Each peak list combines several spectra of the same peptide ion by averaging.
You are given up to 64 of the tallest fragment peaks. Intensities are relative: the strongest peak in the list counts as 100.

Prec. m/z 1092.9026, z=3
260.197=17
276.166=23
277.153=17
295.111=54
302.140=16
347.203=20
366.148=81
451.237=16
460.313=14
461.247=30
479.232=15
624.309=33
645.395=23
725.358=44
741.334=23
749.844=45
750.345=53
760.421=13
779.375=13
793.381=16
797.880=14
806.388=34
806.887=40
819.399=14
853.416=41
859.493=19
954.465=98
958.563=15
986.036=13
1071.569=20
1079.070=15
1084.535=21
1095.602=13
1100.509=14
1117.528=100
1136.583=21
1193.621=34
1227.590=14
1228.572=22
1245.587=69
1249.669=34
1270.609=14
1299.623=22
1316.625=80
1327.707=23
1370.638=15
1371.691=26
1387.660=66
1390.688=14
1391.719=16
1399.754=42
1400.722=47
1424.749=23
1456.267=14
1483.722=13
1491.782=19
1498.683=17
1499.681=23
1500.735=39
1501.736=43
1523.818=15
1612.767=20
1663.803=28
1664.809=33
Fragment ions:
y(2)	260.20
y(4)	460.31
y(6)	645.40
y(7)	760.42
y(8)	859.49
y(9)	958.56
y(13)	1424.75
y(14)	1523.82
y(18)^2	986.04
y(20)^2	1079.07
y(21)^2	1136.58
y(23)^2	1249.67
y(25)^2	1327.71
y(28)^2	1456.27
b(2)	295.11
b(3)	366.15
b(4)	479.23
b(8)	779.38
b(16)-NH3^2	819.40
b(29)-NH3^2	1500.74
a(4)	451.24
p-CH4SO^3	1071.57
Best candidate: FM(+15.99)ALGSGVIIDADKGYVVTNNHVVDNATVIK (0.99)
Modified residues: oxidation on M2
Taxon: Escherichia coli
Stretches of unproven order: F1-M2, G5-S6, G7-V8, A12-D13, K14-V17, T19-H22, N26-A27, T28-V29, I30-K31

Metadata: Organism of origin: Escherichia coli. Fragmentation = HCD.